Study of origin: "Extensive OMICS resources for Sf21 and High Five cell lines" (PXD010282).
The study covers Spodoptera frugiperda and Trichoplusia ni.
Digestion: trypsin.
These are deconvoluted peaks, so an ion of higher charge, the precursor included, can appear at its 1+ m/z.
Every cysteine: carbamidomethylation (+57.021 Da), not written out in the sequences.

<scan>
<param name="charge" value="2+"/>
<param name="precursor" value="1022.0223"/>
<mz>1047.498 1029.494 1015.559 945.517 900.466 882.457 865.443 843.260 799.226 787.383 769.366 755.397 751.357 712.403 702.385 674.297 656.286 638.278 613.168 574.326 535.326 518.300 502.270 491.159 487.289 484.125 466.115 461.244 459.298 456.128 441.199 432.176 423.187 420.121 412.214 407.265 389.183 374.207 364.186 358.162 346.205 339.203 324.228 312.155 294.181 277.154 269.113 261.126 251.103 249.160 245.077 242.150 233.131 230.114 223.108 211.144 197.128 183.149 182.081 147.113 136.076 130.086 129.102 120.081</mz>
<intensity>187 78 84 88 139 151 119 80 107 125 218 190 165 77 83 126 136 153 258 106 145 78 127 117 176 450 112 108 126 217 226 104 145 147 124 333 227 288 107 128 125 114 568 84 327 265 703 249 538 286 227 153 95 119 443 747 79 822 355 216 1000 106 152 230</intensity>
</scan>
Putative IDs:
- EDLTQSLIM[Oxidation]IQPILYSY (0.99)
PTMs: oxidation on M9 | Formula: C93H147N19O30S | Mass error: +0.9 ppm | Backbone bonds with an ion: 10 of 16 | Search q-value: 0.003 | Neutral mass: 2042.030 Da | Termini: one end was not made by the enzyme | Order taken from the database: E1-D2, T4-S6, I10-Q11, P12-L14
Matched peaks:
| m/z | ion |
|---|---|
| 182.08 | y1 |
| 269.11 | y2 |
| 432.18 | y3 |
| 755.40 | y6 |
| 245.08 | b2 |
| 358.16 | b3 |
| 674.30 | b6 |
| 787.38 | b7 |
| 900.47 | b8 |
| 1047.50 | b9 |
| 251.10 | y2-H2O |
| 865.44 | y7-H2O |
| 441.20 | b4-H2O |
| 656.29 | b6-H2O |
| 769.37 | b7-H2O |
| 882.46 | b8-H2O |
| 1029.49 | b9-H2O |
| 324.23 | internal-PIL |
| 339.20 | internal-IQP |
| 364.19 | internal-LYS |
| 389.18 | internal-M[Oxidation]IQ |
| 461.24 | internal-SLIM[Oxidation] |
| 487.29 | internal-PILY |
| 502.27 | internal-IM[Oxidation]IQ |
| 574.33 | internal-PILYS |
| 136.08 | imm Y |